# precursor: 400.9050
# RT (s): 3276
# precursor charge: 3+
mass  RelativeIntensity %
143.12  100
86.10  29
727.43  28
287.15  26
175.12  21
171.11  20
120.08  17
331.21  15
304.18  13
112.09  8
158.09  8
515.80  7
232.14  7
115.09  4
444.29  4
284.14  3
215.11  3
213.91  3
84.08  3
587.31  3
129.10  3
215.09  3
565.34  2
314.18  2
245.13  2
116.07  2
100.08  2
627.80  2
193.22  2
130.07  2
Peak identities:
mz,ion
175.12,y_1 +R
232.14,y_2 +G
331.21,y_3 +V
444.29,y_4 +I
727.43,y_6 +PW
515.80,y_8++ +FR
171.11,b_2 +AV
158.09,y_1-NH3
215.11,y_2-NH3
314.18,y_3-NH3
143.12,a_2
284.14,internal PW
304.18,internal FR
587.31,internal FRPW
86.10,imm(L/I)
112.09,imm(R-NH3)
120.08,imm(F)
Proposed peptides: {"AVFRPWIVGR": "moderate", "AVFRPWLVGR": "very low", "GIFRPWIVGR": "very low"}
Observed mass: 1199.693 Da

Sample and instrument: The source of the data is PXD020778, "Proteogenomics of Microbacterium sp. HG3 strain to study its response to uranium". The analysed material came from Microbacterium sp. Recorded for this sample: strain: HG3. The enzyme used for digestion was trypsin. The measurements were made on Q Exactive HF.